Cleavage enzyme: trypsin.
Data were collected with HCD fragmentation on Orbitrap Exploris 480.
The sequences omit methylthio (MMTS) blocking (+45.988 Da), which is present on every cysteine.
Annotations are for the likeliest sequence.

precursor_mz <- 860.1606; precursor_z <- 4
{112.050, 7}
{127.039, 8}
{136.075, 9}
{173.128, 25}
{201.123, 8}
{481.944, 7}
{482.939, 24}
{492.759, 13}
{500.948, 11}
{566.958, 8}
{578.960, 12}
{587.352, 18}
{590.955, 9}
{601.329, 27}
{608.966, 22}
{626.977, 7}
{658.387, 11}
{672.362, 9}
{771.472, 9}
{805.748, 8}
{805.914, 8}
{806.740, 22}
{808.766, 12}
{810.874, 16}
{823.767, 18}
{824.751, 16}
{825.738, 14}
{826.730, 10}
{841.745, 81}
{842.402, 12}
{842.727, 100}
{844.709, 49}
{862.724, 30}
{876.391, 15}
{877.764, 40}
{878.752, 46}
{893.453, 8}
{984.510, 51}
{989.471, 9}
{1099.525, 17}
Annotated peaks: 173.128 -> a2+, 201.123 -> b2+, 492.759 -> y9++, 601.329 -> y5+, 672.362 -> y6+, 810.874 -> b14++, 876.391 -> b15++, 984.510 -> y9+, 1099.525 -> y10+
Suggested sequence: TVEDNGMLRFEVDNMIVCLIDPNTAPLSER
Probability correct: 60%
Precursor neutral mass: 3436.613 Da